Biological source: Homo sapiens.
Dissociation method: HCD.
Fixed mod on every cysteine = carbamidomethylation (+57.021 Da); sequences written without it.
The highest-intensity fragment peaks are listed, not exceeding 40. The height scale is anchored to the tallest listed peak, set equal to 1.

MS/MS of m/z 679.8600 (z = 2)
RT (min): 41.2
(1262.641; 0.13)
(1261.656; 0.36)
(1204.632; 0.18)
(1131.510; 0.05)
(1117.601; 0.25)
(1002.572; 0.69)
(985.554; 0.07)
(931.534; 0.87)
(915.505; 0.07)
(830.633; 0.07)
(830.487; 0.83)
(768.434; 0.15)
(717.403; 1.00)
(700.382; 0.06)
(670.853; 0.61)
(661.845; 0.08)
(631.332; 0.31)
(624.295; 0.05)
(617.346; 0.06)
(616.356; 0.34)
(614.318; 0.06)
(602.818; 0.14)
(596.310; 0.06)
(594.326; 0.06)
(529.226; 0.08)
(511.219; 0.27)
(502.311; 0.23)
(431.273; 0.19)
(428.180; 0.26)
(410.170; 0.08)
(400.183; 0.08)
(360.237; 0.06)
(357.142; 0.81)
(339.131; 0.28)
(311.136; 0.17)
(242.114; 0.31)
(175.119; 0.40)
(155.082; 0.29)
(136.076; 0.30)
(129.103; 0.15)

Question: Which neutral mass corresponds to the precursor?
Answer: Evaluating 2 × (m/z − 1.00728) gives 1357.705 Da.

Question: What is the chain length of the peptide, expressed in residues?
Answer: Number of residues: 14.

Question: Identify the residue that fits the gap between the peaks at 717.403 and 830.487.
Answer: Observed 113.084, residue mass 113.084, matched to leucine or isoleucine (L/I).

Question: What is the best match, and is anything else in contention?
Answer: PGSN[Deamidated]ATLTNAAGKR
Match confidence: near certain, 99%

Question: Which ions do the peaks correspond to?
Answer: b_2 = 155.08; y_1 = 175.12; b_3 = 242.11; b_4-H2O = 339.13; b_4 = 357.14; y_3 = 360.24; a_5 = 400.18; b_5-H2O = 410.17; b_5 = 428.18; y_4 = 431.27; y_5 = 502.31; b_6-H2O = 511.22; b_6 = 529.23; y_12++ = 602.82; y_6 = 616.36; b_7-H2O = 624.30; y_13++ = 631.33; parent-H2O++ = 670.85; y_7-NH3 = 700.38; y_7 = 717.40; y_8 = 830.49; y_9 = 931.53; y_10-NH3 = 985.55; y_10 = 1002.57; y_11 = 1117.60; y_12 = 1204.63; y_13 = 1261.66

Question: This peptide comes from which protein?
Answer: Protocadherin gamma-A1 (PCDHGA1, Q9Y5H4), residues 897 to 910 (not unique: other genes encoding it, 21).